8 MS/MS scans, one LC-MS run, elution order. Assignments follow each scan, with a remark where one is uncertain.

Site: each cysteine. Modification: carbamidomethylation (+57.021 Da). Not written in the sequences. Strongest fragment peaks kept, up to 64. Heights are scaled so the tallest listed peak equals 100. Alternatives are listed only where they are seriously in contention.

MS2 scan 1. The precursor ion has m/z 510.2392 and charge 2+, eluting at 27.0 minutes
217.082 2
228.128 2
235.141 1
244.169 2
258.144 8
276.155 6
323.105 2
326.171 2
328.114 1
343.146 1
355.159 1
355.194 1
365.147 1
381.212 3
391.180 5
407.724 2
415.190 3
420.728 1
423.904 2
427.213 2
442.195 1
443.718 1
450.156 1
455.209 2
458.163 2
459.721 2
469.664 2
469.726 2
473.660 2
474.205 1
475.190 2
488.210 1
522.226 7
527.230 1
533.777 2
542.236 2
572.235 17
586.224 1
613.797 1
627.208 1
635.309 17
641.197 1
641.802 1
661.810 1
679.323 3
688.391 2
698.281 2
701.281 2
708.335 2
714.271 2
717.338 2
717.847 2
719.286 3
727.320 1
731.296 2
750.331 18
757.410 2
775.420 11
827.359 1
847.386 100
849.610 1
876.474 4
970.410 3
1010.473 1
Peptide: TAPDLMDEK (confident, 99%)
Elemental formula: C42H70N10O17S
Marked peaks: [(258.144, "y2-H2O"), (276.155, "y2"), (326.171, "internal PDL"), (391.180, "y3"), (415.190, "y7-H2O^2"), (459.721, "y8^2"), (522.226, "y4"), (572.235, "internal PDLMD"), (635.309, "y5"), (701.281, "internal PDLMDE"), (750.331, "y6"), (847.386, "y7")]

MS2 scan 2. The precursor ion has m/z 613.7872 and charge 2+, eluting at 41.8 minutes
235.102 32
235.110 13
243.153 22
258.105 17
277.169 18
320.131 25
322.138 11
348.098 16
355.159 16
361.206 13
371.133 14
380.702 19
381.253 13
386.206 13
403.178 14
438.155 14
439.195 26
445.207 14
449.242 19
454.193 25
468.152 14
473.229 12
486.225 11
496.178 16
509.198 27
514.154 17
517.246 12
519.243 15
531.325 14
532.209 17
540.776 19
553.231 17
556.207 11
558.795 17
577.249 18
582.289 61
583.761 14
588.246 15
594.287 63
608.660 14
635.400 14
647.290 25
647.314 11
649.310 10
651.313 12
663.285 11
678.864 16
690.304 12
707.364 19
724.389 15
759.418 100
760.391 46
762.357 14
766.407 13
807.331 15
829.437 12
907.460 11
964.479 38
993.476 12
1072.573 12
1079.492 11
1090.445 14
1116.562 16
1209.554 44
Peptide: FDGFIQDEQK (confident, 99%)
Elemental formula: C55H79N13O19
Marked peaks: [(235.110, "a2"), (320.131, "b3"), (380.702, "y6^2"), (386.206, "y3-H2O"), (519.243, "y4"), (647.290, "y5"), (760.391, "y6"), (907.460, "y7"), (964.479, "y8"), (1079.492, "y9")]

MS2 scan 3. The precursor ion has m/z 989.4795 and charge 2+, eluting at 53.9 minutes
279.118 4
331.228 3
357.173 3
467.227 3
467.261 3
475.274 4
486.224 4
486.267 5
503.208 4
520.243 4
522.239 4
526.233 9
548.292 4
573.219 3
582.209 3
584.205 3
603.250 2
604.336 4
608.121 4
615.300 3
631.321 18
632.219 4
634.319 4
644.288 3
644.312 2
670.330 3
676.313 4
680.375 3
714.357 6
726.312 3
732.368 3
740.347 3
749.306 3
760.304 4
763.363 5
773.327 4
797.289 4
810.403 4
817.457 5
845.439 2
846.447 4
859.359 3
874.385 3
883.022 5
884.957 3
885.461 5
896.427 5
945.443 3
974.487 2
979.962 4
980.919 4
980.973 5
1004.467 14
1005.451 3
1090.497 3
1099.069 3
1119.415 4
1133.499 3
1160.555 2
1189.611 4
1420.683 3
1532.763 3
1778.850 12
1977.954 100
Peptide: AQVGQFTIENQELNSGDK (probable, 90%)
Elemental formula: C83H132N24O32
Source protein: tRNA uridine(34) hydroxylase (trhO, A5FLI0)
Marked peaks: [(467.227, "b5-NH3"), (503.208, "y5-NH3"), (520.243, "y5"), (615.300, "y6-H2O"), (631.321, "b6"), (714.357, "b7-H2O"), (732.368, "b7"), (817.457, "a8"), (845.439, "b8"), (945.443, "y17-NH3^2"), (974.487, "b9"), (980.973, "parent-NH3^2"), (1004.467, "y9"), (1133.499, "y10"), (1778.850, "y16"), (1977.954, "parent")]

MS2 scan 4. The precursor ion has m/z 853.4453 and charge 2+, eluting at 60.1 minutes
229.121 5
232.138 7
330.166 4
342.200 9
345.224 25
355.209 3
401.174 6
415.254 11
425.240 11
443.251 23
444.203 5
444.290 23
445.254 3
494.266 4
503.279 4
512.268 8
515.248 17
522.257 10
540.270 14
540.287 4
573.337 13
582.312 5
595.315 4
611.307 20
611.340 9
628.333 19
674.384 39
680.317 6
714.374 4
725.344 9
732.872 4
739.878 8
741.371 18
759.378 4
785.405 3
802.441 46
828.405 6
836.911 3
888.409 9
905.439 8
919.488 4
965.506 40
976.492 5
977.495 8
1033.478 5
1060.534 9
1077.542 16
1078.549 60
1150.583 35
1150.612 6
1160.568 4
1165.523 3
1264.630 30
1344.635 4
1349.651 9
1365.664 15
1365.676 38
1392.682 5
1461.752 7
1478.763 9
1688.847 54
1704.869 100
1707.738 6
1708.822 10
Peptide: VTIESVTGSTDIDIQK (probable, 90%)
Elemental formula: C72H124N18O29
Source protein: UDP-N-acetylmuramoyl-L-alanyl-D-glutamate--2,6-diaminopimelate ligase (murE, A0A1M5FUH5)
Marked peaks: [(415.254, "a4"), (425.240, "b4-H2O"), (443.251, "b4"), (503.279, "y4"), (512.268, "b5-H2O"), (611.340, "b6-H2O"), (714.374, "y6-NH3"), (919.488, "y8"), (976.492, "y9"), (1060.534, "y10-NH3"), (1077.542, "y10"), (1392.682, "y13")]
Likely also present: LDITNANYQTEVLGR, 2+, precursor 853.94. Ions: y2 232.138, b3 342.200, y3 345.224, y4 444.290, y5 573.337, b6 628.333, y6 674.384, y7 802.441, b8 905.439, y8 965.506, y10 1150.583, y11 1264.630, y12 1365.676, y13 1478.763

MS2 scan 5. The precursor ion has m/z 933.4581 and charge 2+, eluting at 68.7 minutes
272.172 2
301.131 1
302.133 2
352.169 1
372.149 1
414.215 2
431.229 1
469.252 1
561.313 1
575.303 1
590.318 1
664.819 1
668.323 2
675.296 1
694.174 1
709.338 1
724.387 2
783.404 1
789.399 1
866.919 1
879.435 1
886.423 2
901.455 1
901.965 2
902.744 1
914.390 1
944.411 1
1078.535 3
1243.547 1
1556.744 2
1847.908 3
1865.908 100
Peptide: HYLM(+15.99)NIPTNDIDLYK (probable, 90%)
Elemental formula: C84H128N20O26S
Marked peaks: [(301.131, "b2"), (414.215, "b3"), (664.819, "b11^2"), (675.296, "b5"), (783.404, "y13^2"), (1078.535, "y9"), (1556.744, "b13"), (1865.908, "parent")]

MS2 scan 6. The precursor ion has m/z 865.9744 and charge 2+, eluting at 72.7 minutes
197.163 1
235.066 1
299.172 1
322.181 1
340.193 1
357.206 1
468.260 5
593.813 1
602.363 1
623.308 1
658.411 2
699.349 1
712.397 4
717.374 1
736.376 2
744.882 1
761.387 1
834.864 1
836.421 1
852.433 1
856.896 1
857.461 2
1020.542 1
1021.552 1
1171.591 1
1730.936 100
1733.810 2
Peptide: KAANVIDTMELIGEVK (possible, 60%)
Marked peaks: [(593.813, "b11^2"), (658.411, "y6"), (712.397, "b7"), (857.461, "parent-NH3^2"), (1730.936, "parent")]

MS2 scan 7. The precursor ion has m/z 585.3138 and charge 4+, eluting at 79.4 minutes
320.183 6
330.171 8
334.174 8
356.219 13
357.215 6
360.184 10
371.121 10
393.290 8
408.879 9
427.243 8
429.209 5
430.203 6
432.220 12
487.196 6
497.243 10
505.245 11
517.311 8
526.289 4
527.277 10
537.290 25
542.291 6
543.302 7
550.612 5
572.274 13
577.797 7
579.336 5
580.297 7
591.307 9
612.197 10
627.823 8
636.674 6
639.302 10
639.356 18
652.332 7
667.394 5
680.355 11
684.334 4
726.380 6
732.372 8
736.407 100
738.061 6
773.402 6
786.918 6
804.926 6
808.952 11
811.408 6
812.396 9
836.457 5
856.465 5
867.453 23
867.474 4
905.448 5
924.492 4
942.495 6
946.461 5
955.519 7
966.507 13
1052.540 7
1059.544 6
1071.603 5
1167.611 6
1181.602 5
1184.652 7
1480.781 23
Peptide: TSLEIWKDALTNVMPHVEVR (probable, 90%)
Elemental formula: C104H168N28O31S
Source protein: Small ribosomal subunit protein uS7 (rpsG, A5FMY4)
Marked peaks: [(320.183, "y5^2"), (356.219, "internal LEI"), (429.209, "internal EIW"), (526.289, "b5-H2O"), (591.307, "y10^2"), (636.674, "y16^3"), (639.356, "y5"), (732.372, "y13-NH3^2"), (736.407, "y6"), (804.926, "y14^2"), (867.453, "y7"), (966.507, "y8"), (1181.602, "y10")]

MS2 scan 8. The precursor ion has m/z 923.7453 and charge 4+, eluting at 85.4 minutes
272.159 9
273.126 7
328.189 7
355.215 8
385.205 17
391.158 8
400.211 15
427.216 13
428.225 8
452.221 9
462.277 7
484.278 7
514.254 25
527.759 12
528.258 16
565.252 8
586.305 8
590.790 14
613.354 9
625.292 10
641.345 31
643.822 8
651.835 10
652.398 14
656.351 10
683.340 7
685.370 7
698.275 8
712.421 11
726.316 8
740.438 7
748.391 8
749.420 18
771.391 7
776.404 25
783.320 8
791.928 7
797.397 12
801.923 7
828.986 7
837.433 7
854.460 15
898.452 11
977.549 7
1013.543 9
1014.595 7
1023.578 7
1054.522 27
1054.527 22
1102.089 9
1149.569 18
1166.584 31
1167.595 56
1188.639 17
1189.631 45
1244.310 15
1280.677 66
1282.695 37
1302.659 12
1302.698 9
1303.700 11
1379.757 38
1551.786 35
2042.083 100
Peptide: GAGTINGSDAPLILVDGVPTDLSLINPNDIATMSVLK (probable, 90%)
Elemental formula: C161H271N41O55S
Source protein: SusC/RagA family TonB-linked outer membrane protein (BKM63_00020, A0A1J7BYC7)
Marked peaks: [(272.159, "internal GTI"), (385.205, "internal LVDG"), (427.216, "internal PTDL"), (514.254, "b6"), (586.305, "y11-NH3^2"), (651.835, "y12^2"), (749.420, "y7"), (977.549, "y9"), (1054.522, "b12"), (1149.569, "b13-H2O"), (1167.595, "b13"), (1188.639, "y11"), (1280.677, "b14"), (1302.659, "y12"), (1379.757, "b15"), (1551.786, "b17"), (2042.083, "y19")]

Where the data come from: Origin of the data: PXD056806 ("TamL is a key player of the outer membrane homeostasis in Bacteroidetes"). Sample from Flavobacterium johnsoniae. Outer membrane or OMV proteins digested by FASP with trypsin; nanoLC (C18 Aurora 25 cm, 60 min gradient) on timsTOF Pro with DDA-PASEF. The protein sample was treated with trypsin for digestion. Spectrometer: timsTOF Pro.